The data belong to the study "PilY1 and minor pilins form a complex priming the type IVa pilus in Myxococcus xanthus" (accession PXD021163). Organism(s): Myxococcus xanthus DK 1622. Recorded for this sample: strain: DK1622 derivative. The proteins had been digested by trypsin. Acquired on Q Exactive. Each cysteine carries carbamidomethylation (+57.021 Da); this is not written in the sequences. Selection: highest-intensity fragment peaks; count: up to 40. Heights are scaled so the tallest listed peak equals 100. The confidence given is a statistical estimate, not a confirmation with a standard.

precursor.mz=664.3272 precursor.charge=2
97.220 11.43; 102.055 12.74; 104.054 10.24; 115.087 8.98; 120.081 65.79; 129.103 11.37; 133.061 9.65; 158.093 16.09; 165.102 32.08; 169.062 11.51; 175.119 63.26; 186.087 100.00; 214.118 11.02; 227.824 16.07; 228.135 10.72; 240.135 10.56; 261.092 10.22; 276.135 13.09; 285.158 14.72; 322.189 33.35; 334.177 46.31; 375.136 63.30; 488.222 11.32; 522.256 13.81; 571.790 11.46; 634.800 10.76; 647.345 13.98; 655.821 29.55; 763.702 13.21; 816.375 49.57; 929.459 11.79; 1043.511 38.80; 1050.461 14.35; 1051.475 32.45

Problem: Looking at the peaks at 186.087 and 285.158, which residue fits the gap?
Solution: The gap equals 99.071 and corresponds to valine (V), which has a residue mass of 99.068.

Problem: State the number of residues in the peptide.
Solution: 11 residues in total.

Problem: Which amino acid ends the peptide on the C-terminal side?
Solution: That is arginine (R).

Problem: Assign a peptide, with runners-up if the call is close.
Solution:
1. ANVNLNHNEFR | 0.99

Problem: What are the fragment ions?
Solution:
186.09: b2
120.08: imm F
175.12: y1
816.38: y6
1043.51: y8
322.19: y2
655.82: precursor-NH3++
158.09: a2
285.16: b3
522.26: y8++
102.06: imm E
929.46: y7
169.06: b2-NH3
571.79: y9++
214.12: internal NV
228.14: internal NL

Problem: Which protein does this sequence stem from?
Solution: Lipoprotein (MXAN_5290, Q1D1N1), residues 238 to 248.

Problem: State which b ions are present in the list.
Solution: b2 and b3.

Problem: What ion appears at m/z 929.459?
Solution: At m/z 929.459: y7, corresponding to the last 7 residues (LNHNEFR), charge 1+.

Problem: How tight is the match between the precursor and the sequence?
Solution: The expected m/z is 664.3287, making the error -2.3 ppm.